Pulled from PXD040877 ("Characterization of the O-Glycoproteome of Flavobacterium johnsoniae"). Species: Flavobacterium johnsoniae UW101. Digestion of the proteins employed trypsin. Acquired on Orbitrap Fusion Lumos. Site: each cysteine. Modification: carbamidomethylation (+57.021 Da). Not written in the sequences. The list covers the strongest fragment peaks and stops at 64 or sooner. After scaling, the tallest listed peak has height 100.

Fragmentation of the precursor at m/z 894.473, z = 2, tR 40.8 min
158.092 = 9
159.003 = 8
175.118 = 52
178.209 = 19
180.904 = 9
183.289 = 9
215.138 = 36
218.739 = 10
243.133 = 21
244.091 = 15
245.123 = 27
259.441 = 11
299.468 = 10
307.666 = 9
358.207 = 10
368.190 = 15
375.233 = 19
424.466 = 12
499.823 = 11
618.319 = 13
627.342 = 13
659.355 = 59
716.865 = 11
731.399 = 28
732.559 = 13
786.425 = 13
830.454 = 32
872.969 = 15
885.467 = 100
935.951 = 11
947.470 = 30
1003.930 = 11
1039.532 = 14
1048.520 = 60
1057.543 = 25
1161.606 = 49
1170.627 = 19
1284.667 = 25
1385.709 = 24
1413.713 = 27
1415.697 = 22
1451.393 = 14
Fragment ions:
| m/z | ion |
|---|---|
| 175.118 | y(1) |
| 375.233 | y(3) |
| 618.319 | y(5) |
| 731.399 | y(6) |
| 947.470 | y(8) |
| 1048.520 | y(9) |
| 1161.606 | y(10) |
| 659.355 | y(11)++ |
| 716.865 | y(12)++ |
| 243.133 | b(2) |
| 627.342 | b(5) |
| 1057.543 | b(9) |
| 1170.627 | b(10) |
| 1284.667 | b(11) |
| 1413.713 | b(12) |
| 158.092 | y(1)-NH3 |
| 245.123 | y(2)-NH3 |
| 358.207 | y(3)-NH3 |
| 1415.697 | y(12)-NH3 |
| 1039.532 | b(9)-H2O |
| 215.138 | a(2) |
| 1385.709 | a(12) |
| 885.467 | p-H2O++ |
| 244.091 | int. NE |
Sequences that fit:
  ELLDRLTSEINELSR	confident, 99%
Modified residues: none; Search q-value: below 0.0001; Measured neutral mass: 1786.931 Da; Residues whose order the peaks leave open: E1-L2, S8-E9, L13-S14